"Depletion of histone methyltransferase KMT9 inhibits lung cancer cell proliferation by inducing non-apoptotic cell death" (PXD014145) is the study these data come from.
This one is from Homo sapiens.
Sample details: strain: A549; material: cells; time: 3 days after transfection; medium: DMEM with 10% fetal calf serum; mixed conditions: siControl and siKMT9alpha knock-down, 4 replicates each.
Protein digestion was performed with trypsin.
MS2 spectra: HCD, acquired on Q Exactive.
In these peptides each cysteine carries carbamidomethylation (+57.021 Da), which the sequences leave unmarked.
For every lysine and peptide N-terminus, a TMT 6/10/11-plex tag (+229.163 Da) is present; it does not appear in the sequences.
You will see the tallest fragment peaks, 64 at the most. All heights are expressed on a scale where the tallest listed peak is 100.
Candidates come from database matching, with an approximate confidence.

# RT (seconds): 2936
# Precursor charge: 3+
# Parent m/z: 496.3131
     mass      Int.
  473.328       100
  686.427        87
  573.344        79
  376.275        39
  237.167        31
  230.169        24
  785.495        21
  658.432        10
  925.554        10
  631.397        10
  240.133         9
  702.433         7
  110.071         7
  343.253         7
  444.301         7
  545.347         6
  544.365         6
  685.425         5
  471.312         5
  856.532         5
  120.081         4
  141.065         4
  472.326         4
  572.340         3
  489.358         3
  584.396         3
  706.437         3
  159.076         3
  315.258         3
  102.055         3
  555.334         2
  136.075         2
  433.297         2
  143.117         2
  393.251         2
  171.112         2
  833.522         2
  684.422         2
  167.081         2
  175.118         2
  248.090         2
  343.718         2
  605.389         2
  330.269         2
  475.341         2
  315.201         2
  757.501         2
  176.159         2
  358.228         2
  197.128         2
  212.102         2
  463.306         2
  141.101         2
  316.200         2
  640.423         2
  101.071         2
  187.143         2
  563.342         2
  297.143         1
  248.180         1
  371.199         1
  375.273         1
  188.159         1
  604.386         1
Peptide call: LTEIVASAPK [near certain, 99%]
Formula: C62[13C]8H121N13[15N]2O19
Explained intensity: 83%
Bonds covered: 9 of 9
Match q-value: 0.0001
Fragment ions:
102.055,Imm-E
141.065,int. AS-18
143.117,int. VA-28
159.076,int. AS
171.112,int. VA
230.169,cleaved tag
237.167,y(2)(2+)
315.258,a(1)
316.200,y(4)(2+)
343.253,b(1)
376.275,y(1)
444.301,b(2)
473.328,y(2)
544.365,y(3)
545.347,a(3)
555.334,b(3)-18
573.344,b(3)
631.397,y(4)
658.432,a(4)
684.422,y(5)-18
686.427,b(4)
702.433,y(5)
757.501,a(5)
785.495,b(5)
856.532,b(6)
925.554,b(7)-18